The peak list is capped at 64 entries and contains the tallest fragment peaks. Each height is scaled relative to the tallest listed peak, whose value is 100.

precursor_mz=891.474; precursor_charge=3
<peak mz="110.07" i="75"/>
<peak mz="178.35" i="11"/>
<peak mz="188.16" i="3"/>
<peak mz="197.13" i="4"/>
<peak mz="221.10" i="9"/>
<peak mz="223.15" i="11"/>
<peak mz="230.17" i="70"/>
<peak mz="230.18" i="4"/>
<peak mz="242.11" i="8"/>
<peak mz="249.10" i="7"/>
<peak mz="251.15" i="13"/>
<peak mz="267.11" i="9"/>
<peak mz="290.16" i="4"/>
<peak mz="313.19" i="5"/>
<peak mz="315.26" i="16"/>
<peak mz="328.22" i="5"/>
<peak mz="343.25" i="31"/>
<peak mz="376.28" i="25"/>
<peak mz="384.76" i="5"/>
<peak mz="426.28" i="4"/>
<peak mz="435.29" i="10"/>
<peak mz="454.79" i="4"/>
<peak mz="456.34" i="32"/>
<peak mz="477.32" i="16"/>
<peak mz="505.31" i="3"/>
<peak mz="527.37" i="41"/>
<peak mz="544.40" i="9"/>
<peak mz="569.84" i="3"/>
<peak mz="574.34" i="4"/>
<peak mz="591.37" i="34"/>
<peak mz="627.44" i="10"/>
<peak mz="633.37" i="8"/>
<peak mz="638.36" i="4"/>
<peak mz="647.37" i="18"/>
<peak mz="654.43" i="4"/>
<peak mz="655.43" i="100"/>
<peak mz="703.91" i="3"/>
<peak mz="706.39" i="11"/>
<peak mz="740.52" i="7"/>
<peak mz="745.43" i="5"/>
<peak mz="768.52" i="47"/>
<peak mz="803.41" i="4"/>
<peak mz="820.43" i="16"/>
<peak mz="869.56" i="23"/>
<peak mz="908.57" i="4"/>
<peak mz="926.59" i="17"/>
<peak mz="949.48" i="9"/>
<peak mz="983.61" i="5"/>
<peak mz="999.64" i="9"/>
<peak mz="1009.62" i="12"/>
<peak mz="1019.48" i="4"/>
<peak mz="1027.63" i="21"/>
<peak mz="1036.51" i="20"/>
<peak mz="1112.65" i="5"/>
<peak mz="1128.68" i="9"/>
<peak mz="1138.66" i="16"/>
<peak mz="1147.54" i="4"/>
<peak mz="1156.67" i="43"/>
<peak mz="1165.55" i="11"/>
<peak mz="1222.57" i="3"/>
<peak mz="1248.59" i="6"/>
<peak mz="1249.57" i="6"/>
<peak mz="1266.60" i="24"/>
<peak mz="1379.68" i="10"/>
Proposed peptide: [+229.1629]-ILAQITGTEHLTESENDNTK[+229.1629]
ID confidence: very high
Also possible: none found
Elemental formula: C108[13C]8H192N28[15N]2O41
Theoretical neutral mass: 2671.4070 Da
Matched intensity: 89%
Bonds covered: 19 of 19
Protein's organism: Mus musculus
Neutral mass: 2671.400 Da
Order not shown by the fragments: none
Interpreted peaks: 655.43: b4+, 110.07: immonium H, 230.17: cleaved tag, 768.52: b5+, 1156.67: b9+, 527.37: b3+, 591.37: y3+, 456.34: b2+, 343.25: b1+, 376.28: y1+, 1266.60: y9+, 869.56: b6+, 1027.63: b8+, 1036.51: y7+, 647.37: b10++, 926.59: b7+, 820.43: y5+, 477.32: y2+, 315.26: a1+, 1138.66: b9-H2O+, 251.15: int. HL, 1009.62: b8-H2O+, 223.15: int. HL-CO, 706.39: y4+, 1165.55: y8+, 1379.68: y10+, 627.44: a4+, 1128.68: a9+, 949.48: y6+, 267.11: int. EH, 999.64: a8+, 249.10: int. EH-H2O, 740.52: a5+, 1248.59: y9-H2O+, 1249.57: y9-NH3+, 313.19: int. LAQ, 745.43: b12-H2O++, 803.41: y5-NH3+, 638.36: b10-H2O++, 908.57: b7-H2O+, 574.34: y3-NH3+, 1147.54: y8-H2O+, 1019.48: y7-NH3+, 703.91: b11++

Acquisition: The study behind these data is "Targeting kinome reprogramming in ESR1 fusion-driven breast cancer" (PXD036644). Organisms in this study: Homo sapiens and Mus musculus. Experimental condition: material: patient-derived xenograft tumor; clinical group: ER-positive breast cancer; fraction: 04. The digesting enzyme was trypsin. The instrument was LTQ Orbitrap, and the fragmentation method was HCD.